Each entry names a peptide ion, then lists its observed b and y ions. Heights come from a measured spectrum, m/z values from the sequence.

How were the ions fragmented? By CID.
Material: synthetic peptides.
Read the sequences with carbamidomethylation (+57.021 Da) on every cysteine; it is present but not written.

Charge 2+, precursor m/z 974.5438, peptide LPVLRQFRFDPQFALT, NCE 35
* 310.213 -> 0.01 (b3),
* 423.297 -> 0.01 (b4),
* 451.255 -> 0.02 (y4),
* 505.817 -> 0.05 (b8++),
* 579.314 -> 0.03 (y5),
* 579.351 -> 0.03 (b9++),
* 579.398 -> 0.03 (b5),
* 636.864 -> 0.96 (b10++),
* 676.366 -> 0.45 (y6),
* 685.349 -> 0.02 (y11++),
* 685.391 -> 0.02 (b11++),
* 707.456 -> 0.02 (b6),
* 749.420 -> 0.03 (b12++),
* 763.399 -> 0.01 (y12++),
* 791.393 -> 0.02 (y7),
* 822.954 -> 0.04 (b13++),
* 854.525 -> 0.04 (b7),
* 858.473 -> 0.07 (b14++),
* 869.475 -> 0.04 (y14++),
* 915.015 -> 0.24 (b15++),
* 918.002 -> 0.05 (y15++),
* 938.462 -> 0.09 (y8),
* 1010.626 -> 0.03 (b8),
* 1094.563 -> 0.03 (y9),
* 1157.694 -> 0.01 (b9),
* 1241.631 -> 0.02 (y10),
* 1272.721 -> 1.00 (b10),
* 1369.690 -> 0.03 (y11),
* 1369.774 -> 0.03 (b11),
* 1497.833 -> 0.01 (b12),
* 1525.791 -> 0.01 (y12),
* 1644.901 -> 0.01 (b13),
* 1737.943 -> 0.01 (y14),
* 1834.996 -> 0.01 (y15)

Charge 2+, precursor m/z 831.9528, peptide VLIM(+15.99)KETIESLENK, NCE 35
* 261.156 -> 0.11 (y2),
* 326.244 -> 0.07 (b3),
* 390.198 -> 0.11 (y3),
* 416.236 -> 0.03 (b7++),
* 416.724 -> 0.04 (y7++),
* 467.248 -> 0.26 (y8++),
* 472.778 -> 0.13 (b8++),
* 473.279 -> 0.16 (b4),
* 503.282 -> 0.15 (y4),
* 537.299 -> 0.25 (b9++),
* 580.815 -> 0.22 (b10++),
* 590.314 -> 0.42 (y5),
* 601.374 -> 0.20 (b5),
* 637.357 -> 0.11 (b11++),
* 669.334 -> 0.56 (y11++),
* 719.357 -> 0.67 (y6),
* 725.877 -> 0.53 (y12++),
* 730.417 -> 1.00 (b6),
* 933.489 -> 0.54 (y8),
* 944.549 -> 0.17 (b8),
* 1062.531 -> 0.63 (y9),
* 1073.591 -> 0.23 (b9),
* 1160.623 -> 0.17 (b10),
* 1190.626 -> 0.42 (y10),
* 1273.707 -> 0.18 (b11),
* 1337.662 -> 0.12 (y11),
* 1402.750 -> 0.22 (b12),
* 1450.746 -> 0.02 (y12),
* 1516.793 -> 0.22 (b13),
* 1563.830 -> 0.04 (y13)

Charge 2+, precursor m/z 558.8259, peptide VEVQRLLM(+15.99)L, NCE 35
* 229.118 -> 0.13 (b2),
* 279.137 -> 0.26 (y2),
* 328.187 -> 0.04 (b3),
* 363.219 -> 0.01 (b6++),
* 392.221 -> 0.11 (y3),
* 419.761 -> 0.02 (b7++),
* 444.770 -> 0.13 (y7++),
* 456.245 -> 0.03 (b4),
* 493.279 -> 1.00 (b8++),
* 505.305 -> 0.04 (y4),
* 509.292 -> 0.01 (y8++),
* 612.346 -> 0.07 (b5),
* 661.407 -> 0.08 (y5),
* 725.430 -> 0.15 (b6),
* 789.465 -> 0.10 (y6),
* 838.515 -> 0.50 (b7),
* 888.534 -> 0.22 (y7),
* 985.550 -> 0.03 (b8),
* 1017.576 -> 0.01 (y8)

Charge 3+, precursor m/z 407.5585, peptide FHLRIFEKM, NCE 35
* 143.071 -> 0.01 (b2++),
* 150.058 -> 0.08 (y1),
* 204.102 -> 0.01 (y3++),
* 278.153 -> 0.05 (y2),
* 285.135 -> 0.36 (b2),
* 334.178 -> 0.04 (y5++),
* 334.206 -> 0.04 (b5++),
* 398.219 -> 0.14 (b3),
* 407.196 -> 0.01 (y3),
* 407.740 -> 0.01 (b6++),
* 412.228 -> 0.01 (y6++),
* 468.770 -> 1.00 (y7++),
* 472.261 -> 0.12 (b7++),
* 536.309 -> 0.27 (b8++),
* 537.300 -> 0.47 (y8++),
* 554.264 -> 0.07 (y4),
* 554.320 -> 0.07 (b4),
* 667.348 -> 0.03 (y5),
* 667.404 -> 0.03 (b5),
* 814.472 -> 0.01 (b6),
* 823.449 -> 0.01 (y6),
* 936.534 -> 0.01 (y7),
* 943.515 -> 0.04 (b7)

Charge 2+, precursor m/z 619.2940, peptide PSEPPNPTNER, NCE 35
* 175.119 -> 0.01 (y1),
* 185.092 -> 0.01 (b2),
* 304.162 -> 0.01 (y2),
* 314.135 -> 0.09 (b3),
* 365.678 -> 0.01 (y6++),
* 411.187 -> 0.02 (b4),
* 414.204 -> 0.04 (y7++),
* 418.204 -> 0.02 (y3),
* 462.730 -> 1.00 (y8++),
* 508.240 -> 0.01 (b5),
* 519.252 -> 0.01 (y4),
* 570.768 -> 0.01 (y10++),
* 616.305 -> 0.01 (y5),
* 719.336 -> 0.01 (b7),
* 730.348 -> 0.02 (y6),
* 820.384 -> 0.01 (b8),
* 827.401 -> 0.12 (y7),
* 924.453 -> 0.57 (y8),
* 934.427 -> 0.01 (b9),
* 1053.496 -> 0.05 (y9),
* 1063.469 -> 0.01 (b10),
* 1140.528 -> 0.03 (y10)

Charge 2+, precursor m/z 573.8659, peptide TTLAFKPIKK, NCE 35
* 203.103 -> 0.08 (b2),
* 275.208 -> 0.06 (y2),
* 307.223 -> 0.01 (y5++),
* 316.187 -> 0.09 (b3),
* 380.224 -> 0.01 (b7++),
* 380.758 -> 0.04 (y6++),
* 387.224 -> 0.13 (b4),
* 388.292 -> 0.04 (y3),
* 416.276 -> 0.09 (y7++),
* 472.818 -> 1.00 (y8++),
* 485.345 -> 0.39 (y4),
* 500.813 -> 0.04 (b9++),
* 523.342 -> 0.19 (y9++),
* 534.292 -> 0.20 (b5),
* 613.440 -> 0.27 (y5),
* 662.387 -> 0.07 (b6),
* 759.440 -> 0.02 (b7),
* 760.508 -> 0.60 (y6),
* 831.545 -> 0.61 (y7),
* 872.524 -> 0.17 (b8),
* 944.629 -> 0.28 (y8),
* 1000.619 -> 0.45 (b9),
* 1045.677 -> 0.01 (y9)

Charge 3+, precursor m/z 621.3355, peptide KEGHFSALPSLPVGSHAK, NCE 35
* 178.108 -> 0.01 (y3++),
* 218.150 -> 0.02 (y2),
* 250.135 -> 0.01 (y5++),
* 258.145 -> 0.01 (b2),
* 300.150 -> 0.03 (b5++),
* 315.166 -> 0.01 (b3),
* 343.666 -> 0.02 (b6++),
* 348.195 -> 0.30 (y7++),
* 355.209 -> 0.05 (y3),
* 379.185 -> 0.05 (b7++),
* 404.737 -> 0.05 (y8++),
* 435.727 -> 0.36 (b8++),
* 442.241 -> 0.03 (y4),
* 448.253 -> 0.04 (y9++),
* 452.225 -> 0.05 (b4),
* 484.253 -> 0.08 (b9++),
* 496.780 -> 0.55 (y10++),
* 499.262 -> 0.15 (y5),
* 527.769 -> 0.20 (b10++),
* 553.322 -> 0.08 (y11++),
* 584.311 -> 0.91 (b11++),
* 588.840 -> 0.23 (y12++),
* 598.331 -> 0.29 (y6),
* 599.294 -> 0.38 (b5),
* 632.838 -> 0.02 (b12++),
* 682.372 -> 0.08 (b13++),
* 686.326 -> 0.06 (b6),
* 695.383 -> 1.00 (y7),
* 705.891 -> 0.07 (y14++),
* 710.883 -> 0.07 (b14++),
* 754.399 -> 0.07 (b15++),
* 757.363 -> 0.13 (b7),
* 774.420 -> 0.04 (y15++),
* 802.931 -> 0.07 (y16++),
* 808.468 -> 0.09 (y8),
* 822.928 -> 0.08 (b16++),
* 858.447 -> 0.11 (b17++),
* 867.452 -> 0.23 (y17++),
* 870.447 -> 0.40 (b8),
* 895.500 -> 0.07 (y9),
* 967.500 -> 0.02 (b9),
* 992.552 -> 0.26 (y10),
* 1054.532 -> 0.04 (b10),
* 1105.636 -> 0.01 (y11),
* 1167.616 -> 0.15 (b11),
* 1176.674 -> 0.01 (y12),
* 1263.706 -> 0.01 (y13),
* 1264.668 -> 0.01 (b12),
* 1420.758 -> 0.01 (b14)

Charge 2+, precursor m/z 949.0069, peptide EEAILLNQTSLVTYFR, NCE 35
* 322.187 -> 0.12 (y2),
* 330.130 -> 0.06 (b3),
* 443.214 -> 0.09 (b4),
* 485.251 -> 0.25 (y3),
* 556.298 -> 0.13 (b5),
* 586.298 -> 1.00 (y4),
* 669.382 -> 0.18 (b6),
* 671.362 -> 0.01 (y11++),
* 685.367 -> 0.40 (y5),
* 727.904 -> 0.07 (y12++),
* 783.425 -> 0.05 (b7),
* 784.446 -> 0.09 (y13++),
* 798.451 -> 0.20 (y6),
* 819.964 -> 0.05 (y14++),
* 884.486 -> 0.22 (y15++),
* 885.483 -> 0.40 (y7),
* 911.483 -> 0.16 (b8),
* 986.531 -> 0.40 (y8),
* 1012.531 -> 0.07 (b9),
* 1099.563 -> 0.07 (b10),
* 1114.589 -> 0.24 (y9),
* 1212.647 -> 0.12 (b11),
* 1228.632 -> 0.98 (y10),
* 1311.715 -> 0.45 (b12),
* 1341.716 -> 0.55 (y11),
* 1412.763 -> 0.10 (b13),
* 1454.800 -> 0.42 (y12),
* 1567.884 -> 0.03 (y13),
* 1575.826 -> 0.10 (b14),
* 1638.921 -> 0.01 (y14),
* 1722.895 -> 0.05 (b15),
* 1767.964 -> 0.01 (y15)

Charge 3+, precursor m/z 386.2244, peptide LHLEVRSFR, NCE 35
* 126.079 -> 0.01 (b2++),
* 175.119 -> 0.01 (y1),
* 205.113 -> 0.01 (y3++),
* 247.142 -> 0.01 (b4++),
* 251.150 -> 0.22 (b2),
* 283.164 -> 0.01 (y4++),
* 296.676 -> 0.01 (b5++),
* 322.187 -> 0.01 (y2),
* 332.698 -> 0.51 (y5++),
* 364.234 -> 0.03 (b3),
* 374.727 -> 0.16 (b6++),
* 397.219 -> 0.06 (y6++),
* 409.219 -> 0.01 (y3),
* 418.243 -> 0.01 (b7++),
* 453.761 -> 1.00 (y7++),
* 491.777 -> 0.01 (b8++),
* 493.277 -> 0.10 (b4),
* 522.291 -> 0.11 (y8++),
* 592.345 -> 0.01 (b5),
* 664.389 -> 0.01 (y5),
* 793.432 -> 0.01 (y6),
* 835.478 -> 0.01 (b7)

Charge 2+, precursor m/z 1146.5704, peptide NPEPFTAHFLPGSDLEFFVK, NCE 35
* 341.146 -> 0.03 (b3),
* 393.250 -> 0.05 (y3),
* 438.198 -> 0.01 (b4),
* 540.318 -> 0.21 (y4),
* 585.267 -> 0.02 (b5),
* 626.311 -> 0.01 (b11++),
* 626.335 -> 0.01 (y11++),
* 669.361 -> 0.09 (y5),
* 686.314 -> 0.03 (b6),
* 698.338 -> 0.01 (b13++),
* 755.852 -> 0.01 (b14++),
* 757.352 -> 0.08 (b7),
* 768.398 -> 0.07 (y13++),
* 782.445 -> 0.35 (y6),
* 812.394 -> 0.06 (b15++),
* 854.441 -> 0.09 (y15++),
* 876.915 -> 0.10 (b16++),
* 894.410 -> 0.28 (b8),
* 897.472 -> 0.07 (y7),
* 927.975 -> 0.09 (y16++),
* 984.504 -> 0.05 (y8),
* 1023.983 -> 0.21 (b18++),
* 1041.023 -> 0.29 (y18++),
* 1041.479 -> 1.00 (b9),
* 1041.525 -> 1.00 (y9),
* 1138.578 -> 0.82 (y10),
* 1154.563 -> 0.33 (b10),
* 1251.616 -> 0.60 (b11),
* 1251.662 -> 0.60 (y11),
* 1308.637 -> 0.02 (b12),
* 1395.669 -> 0.04 (b13),
* 1398.730 -> 0.46 (y12),
* 1510.696 -> 0.14 (b14),
* 1535.789 -> 0.42 (y13),
* 1606.826 -> 0.17 (y14),
* 1623.780 -> 0.04 (b15),
* 1707.874 -> 0.10 (y15),
* 1752.823 -> 0.11 (b16),
* 1854.943 -> 0.01 (y16),
* 1899.891 -> 0.04 (b17),
* 1951.995 -> 0.16 (y17)